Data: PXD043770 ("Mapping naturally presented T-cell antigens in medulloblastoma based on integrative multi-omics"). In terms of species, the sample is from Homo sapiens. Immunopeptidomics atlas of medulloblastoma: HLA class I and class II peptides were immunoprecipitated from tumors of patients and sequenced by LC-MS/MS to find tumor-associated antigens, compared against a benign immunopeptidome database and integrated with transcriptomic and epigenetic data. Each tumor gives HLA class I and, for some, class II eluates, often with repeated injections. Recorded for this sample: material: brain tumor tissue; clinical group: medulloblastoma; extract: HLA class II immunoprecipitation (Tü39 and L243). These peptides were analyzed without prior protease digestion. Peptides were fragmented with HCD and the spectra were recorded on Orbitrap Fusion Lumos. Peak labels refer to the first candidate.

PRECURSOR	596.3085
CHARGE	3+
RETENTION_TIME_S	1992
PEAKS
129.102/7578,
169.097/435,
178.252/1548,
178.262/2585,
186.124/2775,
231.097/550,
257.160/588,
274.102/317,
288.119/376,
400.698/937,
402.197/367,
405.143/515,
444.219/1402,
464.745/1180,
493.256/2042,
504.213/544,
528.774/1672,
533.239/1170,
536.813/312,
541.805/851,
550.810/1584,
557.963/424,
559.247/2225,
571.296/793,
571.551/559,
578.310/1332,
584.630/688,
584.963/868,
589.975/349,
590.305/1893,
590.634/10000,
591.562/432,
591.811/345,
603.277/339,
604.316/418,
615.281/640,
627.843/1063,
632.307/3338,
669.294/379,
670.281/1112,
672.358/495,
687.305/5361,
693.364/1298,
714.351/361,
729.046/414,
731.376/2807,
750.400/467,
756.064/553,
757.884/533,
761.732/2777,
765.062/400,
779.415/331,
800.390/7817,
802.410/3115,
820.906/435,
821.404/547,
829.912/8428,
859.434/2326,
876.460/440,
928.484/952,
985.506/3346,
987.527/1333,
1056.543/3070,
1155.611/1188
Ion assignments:
590.634: p-NH3+++
829.912: y16++
800.390: y7
687.305: y6
985.506: y9
632.307: b6
802.410: b8
1056.543: y10
731.376: b7
186.124: b2
859.434: b9
559.247: y5
493.256: y9++
590.305: p-H2O+++
528.774: y10++
550.810: b11++
444.219: y4
987.527: b10
578.310: y11++
693.364: y13++
1155.611: y11
464.745: y8++
533.239: b5
670.281: y6-NH3
627.843: y12++
928.484: y8
400.698: y7++
541.805: b11-H2O++
615.281: b6-NH3
257.160: int. AGK
231.097: y2
821.404: y16-NH3++
757.884: y14++
405.143: int. GSEM
672.358: b13++
750.400: b14++
169.097: b2-NH3
820.906: y16-H2O++
604.316: a6
669.294: y6-H2O
288.119: y3
402.197: b4
714.351: b7-NH3
274.102: int. GSE
Peptide: KGSEMVVAGKLQDRGPD
Confidence in the match: 99%
Modified residues: none
Elemental formula: C74H127N23O26S
Precursor error: -0.4 ppm
Share of listed intensity explained: 79%
Bonds covered: 15 of 16
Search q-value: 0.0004
Protein: Inter-alpha-trypsin inhibitor heavy chain H4 (ITIH4, Q14624)
Position in protein: 487-503
Organism: Homo sapiens
Stretches of unproven order: P16-D17